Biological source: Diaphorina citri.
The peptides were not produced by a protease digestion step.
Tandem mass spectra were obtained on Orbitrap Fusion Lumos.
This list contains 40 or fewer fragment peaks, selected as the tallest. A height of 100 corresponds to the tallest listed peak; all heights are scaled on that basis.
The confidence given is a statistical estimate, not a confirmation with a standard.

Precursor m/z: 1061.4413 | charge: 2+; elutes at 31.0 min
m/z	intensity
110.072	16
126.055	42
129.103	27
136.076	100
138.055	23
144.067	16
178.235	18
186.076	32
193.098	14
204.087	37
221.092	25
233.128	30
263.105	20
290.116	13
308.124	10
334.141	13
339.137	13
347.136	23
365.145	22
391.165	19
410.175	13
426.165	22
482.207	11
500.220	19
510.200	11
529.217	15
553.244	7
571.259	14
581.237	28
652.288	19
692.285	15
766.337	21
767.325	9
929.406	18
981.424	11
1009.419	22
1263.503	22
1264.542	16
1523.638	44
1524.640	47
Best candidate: SGYGYAPYGGGYYGGHGGYYG-(amid) [fairly high]
Mods: amidation on the C-terminus | Monoisotopic mass: 2120.8653 Da | Error: +1.3 ppm | Cleavages seen: 7 of 20 | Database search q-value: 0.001
Identified fragments: imm(H) 110.07; imm(Y) 136.08; b3-H2O 290.12; b3 308.12; b4-H2O 347.14; b4 365.15; b5-H2O 510.20; b6-H2O 581.24; y6 652.29; y8 766.34; y9 929.41; y13 1263.50; y15 1523.64; y15 isotope 1524.64